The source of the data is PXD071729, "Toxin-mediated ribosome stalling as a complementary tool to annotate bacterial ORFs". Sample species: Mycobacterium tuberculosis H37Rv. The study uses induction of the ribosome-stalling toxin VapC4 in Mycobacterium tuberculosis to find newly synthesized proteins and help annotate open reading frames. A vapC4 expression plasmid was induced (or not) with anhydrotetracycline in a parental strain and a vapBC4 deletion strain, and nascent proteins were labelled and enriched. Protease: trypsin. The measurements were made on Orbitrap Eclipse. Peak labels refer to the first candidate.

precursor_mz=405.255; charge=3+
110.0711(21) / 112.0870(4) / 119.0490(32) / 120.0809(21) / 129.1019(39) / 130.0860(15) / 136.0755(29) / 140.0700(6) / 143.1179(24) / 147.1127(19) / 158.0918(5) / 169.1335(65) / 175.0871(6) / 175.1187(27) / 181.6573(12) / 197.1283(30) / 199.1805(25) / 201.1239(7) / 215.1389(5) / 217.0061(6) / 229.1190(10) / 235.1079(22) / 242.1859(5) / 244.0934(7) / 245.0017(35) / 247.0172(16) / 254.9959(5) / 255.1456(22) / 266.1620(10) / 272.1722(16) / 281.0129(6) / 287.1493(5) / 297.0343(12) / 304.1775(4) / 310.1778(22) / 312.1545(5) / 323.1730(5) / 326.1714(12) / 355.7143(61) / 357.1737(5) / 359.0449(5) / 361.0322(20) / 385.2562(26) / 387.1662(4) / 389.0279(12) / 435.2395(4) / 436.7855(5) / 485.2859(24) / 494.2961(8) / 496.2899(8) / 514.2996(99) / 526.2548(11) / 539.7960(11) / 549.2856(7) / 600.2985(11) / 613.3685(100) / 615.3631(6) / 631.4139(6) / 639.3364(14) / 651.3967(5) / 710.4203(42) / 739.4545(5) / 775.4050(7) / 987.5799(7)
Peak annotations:
y1-H2O 129.1019
a2 199.1805
y9-H2O++ 485.2859
y1 147.1127
y1-NH3 130.0860
y9++ 494.2961
y9 987.5799
y5 631.4139
y8++ 436.7855
Matches:
- LIDGALKDLKK	strong, 90%
Molecular formula: C55H100N14O16; Monoisotopic mass: 1212.7442 Da; Explained intensity: 13%; Bonds covered: 4 of 10; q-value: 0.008; Protein: Conserved protein TB16.3 (TB16.3, O53519); Protein positions: 130-140
Likely also present: VPVEIPR, charge 2, m/z 405.25; its peaks: y1 175.1187, b2 197.1283, y2 272.1722, y3 385.2562, y4 514.2996, y5 613.3685, y6 710.4203